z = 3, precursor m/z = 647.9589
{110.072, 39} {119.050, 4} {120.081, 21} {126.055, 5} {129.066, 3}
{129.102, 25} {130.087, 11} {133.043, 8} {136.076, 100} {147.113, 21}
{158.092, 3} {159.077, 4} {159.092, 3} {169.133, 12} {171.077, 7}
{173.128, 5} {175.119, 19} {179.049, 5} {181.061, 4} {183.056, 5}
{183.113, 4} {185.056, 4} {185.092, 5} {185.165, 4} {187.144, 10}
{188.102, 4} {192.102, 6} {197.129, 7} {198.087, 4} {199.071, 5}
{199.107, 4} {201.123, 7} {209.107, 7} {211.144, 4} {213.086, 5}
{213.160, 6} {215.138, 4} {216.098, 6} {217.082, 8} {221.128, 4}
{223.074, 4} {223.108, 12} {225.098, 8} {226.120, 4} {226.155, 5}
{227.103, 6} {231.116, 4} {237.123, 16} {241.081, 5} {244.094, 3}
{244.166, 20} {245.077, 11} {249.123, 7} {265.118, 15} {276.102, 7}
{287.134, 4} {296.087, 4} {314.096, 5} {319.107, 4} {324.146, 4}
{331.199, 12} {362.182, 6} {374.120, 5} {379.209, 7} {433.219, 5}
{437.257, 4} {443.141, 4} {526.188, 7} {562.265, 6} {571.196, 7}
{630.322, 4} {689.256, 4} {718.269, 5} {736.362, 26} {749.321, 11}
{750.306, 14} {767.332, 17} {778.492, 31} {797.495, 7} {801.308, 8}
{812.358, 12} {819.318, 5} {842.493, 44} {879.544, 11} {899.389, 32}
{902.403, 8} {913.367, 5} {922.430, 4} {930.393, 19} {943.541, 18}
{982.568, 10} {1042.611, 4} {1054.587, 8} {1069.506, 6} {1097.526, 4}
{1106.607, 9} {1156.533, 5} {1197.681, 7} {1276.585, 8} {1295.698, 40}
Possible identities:
1. QLHASDDYLSYSC[+57.0215]ASPK | 99%
PTMs: carbamidomethylation on C13; Chemical formula: C83H124N22O30S; Calculated mass: 1940.8574 Da; Precursor mass error: -1.3 ppm; Bond coverage: 9 of 16; Observed mass: 1940.855 Da
Matched peaks: 110.072: immonium H | 129.102: y1-H2O | 130.087: y1-NH3 | 133.043: immonium C(cam) | 136.076: immonium Y | 147.113: y1 | 226.155: y2-H2O | 244.166: y2 | 319.107: int SC[+57.0215]A | 331.199: y3 | 362.182: b3-NH3 | 379.209: b3 | 433.219: b4-NH3 | 562.265: y5 | 749.321: b7-H2O | 750.306: b7-NH3 | 767.332: b7 | 812.358: y7 | 899.389: y8 | 902.403: a8 | 913.367: b8-NH3 | 930.393: b8

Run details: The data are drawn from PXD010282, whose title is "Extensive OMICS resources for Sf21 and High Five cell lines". Species listed for the study: Spodoptera frugiperda and Trichoplusia ni. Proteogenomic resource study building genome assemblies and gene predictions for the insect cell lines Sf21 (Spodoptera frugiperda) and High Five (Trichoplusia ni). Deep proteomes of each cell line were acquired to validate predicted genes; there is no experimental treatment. The sample: strain: Sf21; material: cells; extract: tryptic peptides, high pH reversed-phase prefractionated; method: MaxQuant Andromeda peak list, HCD FTMS. Enzyme used for proteolysis: trypsin. Charge deconvolution was applied to those fragments whose charge was readable.